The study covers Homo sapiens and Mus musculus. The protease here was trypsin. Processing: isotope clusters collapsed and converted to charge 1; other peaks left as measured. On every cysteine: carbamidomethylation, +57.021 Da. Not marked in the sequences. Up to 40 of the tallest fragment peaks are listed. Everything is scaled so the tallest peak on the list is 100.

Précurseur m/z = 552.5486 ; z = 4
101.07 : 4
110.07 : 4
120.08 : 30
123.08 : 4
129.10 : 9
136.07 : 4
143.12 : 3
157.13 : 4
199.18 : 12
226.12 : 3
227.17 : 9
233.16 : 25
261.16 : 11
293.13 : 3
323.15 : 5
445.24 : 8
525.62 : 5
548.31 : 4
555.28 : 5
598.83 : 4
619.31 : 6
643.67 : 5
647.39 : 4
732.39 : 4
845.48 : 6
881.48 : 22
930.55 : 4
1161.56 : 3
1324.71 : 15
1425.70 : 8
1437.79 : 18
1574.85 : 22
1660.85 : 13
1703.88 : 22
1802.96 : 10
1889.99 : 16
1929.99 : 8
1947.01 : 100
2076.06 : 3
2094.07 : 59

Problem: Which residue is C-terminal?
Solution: R = arginine.

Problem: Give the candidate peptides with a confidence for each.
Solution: LFGSVEHLQLANSYGLFRR - confident

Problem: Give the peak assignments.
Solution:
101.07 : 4 [imm(Q)]
110.07 : 4 [imm(H)]
120.08 : 30 [imm(F)]
123.08 : 4 [?]
129.10 : 9 [?]
136.07 : 4 [imm(Y)]
143.12 : 3 [?]
157.13 : 4 [?]
199.18 : 12 [?]
226.12 : 3 [?]
227.17 : 9 [?]
233.16 : 25 [a2]
261.16 : 11 [b2]
293.13 : 3 [?]
323.15 : 5 [?]
445.24 : 8 [?]
525.62 : 5 [y13³⁺]
548.31 : 4 [?]
555.28 : 5 [?]
598.83 : 4 [y10²⁺]
619.31 : 6 [?]
643.67 : 5 [?]
647.39 : 4 [?]
732.39 : 4 [?]
845.48 : 6 [?]
881.48 : 22 [?]
930.55 : 4 [?]
1161.56 : 3 [?]
1324.71 : 15 [y11]
1425.70 : 8 [?]
1437.79 : 18 [y12]
1574.85 : 22 [y13]
1660.85 : 13 [?]
1703.88 : 22 [y14]
1802.96 : 10 [y15]
1889.99 : 16 [y16]
1929.99 : 8 [y17-NH3]
1947.01 : 100 [y17]
2076.06 : 3 [y18-H2O]
2094.07 : 59 [y18]

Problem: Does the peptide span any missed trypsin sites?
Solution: 1 in total, after R18.

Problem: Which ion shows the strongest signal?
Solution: The peak at m/z 1947.01 comes from y17, that is, the last 17 residues (GSVEHLQLANSYGLFRR), charge 1+.

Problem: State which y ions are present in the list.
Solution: y10, y11, y12, y13, y14, y15, y16, y17 and y18.